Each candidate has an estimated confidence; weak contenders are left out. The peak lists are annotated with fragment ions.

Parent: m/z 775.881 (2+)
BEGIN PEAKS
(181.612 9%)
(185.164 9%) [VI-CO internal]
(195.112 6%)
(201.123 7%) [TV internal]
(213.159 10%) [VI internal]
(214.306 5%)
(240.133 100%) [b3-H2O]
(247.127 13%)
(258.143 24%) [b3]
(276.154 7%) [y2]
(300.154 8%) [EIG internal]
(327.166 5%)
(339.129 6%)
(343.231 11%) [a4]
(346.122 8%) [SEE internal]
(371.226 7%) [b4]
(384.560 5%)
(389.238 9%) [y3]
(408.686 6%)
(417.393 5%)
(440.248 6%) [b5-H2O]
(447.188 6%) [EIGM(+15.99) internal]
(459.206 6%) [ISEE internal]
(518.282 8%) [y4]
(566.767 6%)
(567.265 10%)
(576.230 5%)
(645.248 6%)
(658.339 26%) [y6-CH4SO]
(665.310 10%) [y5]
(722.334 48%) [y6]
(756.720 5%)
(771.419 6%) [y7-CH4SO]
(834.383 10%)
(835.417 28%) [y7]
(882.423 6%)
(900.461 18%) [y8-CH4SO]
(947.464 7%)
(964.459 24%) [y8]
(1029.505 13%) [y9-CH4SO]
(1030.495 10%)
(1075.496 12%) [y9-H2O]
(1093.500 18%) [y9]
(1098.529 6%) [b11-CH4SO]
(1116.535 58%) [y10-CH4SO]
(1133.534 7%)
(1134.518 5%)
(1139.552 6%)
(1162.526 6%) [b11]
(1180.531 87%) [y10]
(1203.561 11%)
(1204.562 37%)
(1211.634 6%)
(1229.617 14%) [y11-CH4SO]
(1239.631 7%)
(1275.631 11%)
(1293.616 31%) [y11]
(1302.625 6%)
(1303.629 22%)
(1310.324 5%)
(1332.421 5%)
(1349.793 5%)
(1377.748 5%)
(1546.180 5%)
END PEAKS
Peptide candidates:
1. GTVISEEIGM(+15.99)ELEK [secure]
Formula: C65H111N15O26S
Monoisotopic mass: 1549.7545 Da
Share of listed intensity explained: 70%
Measured neutral mass: 1549.747 Da
Specificity: one end was not made by the enzyme
Residues whose order the peaks leave open: G1-V3, E13-K14

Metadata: Protease: trypsin. Acquisition details: instrument Orbitrap Fusion Lumos, fragmentation HCD.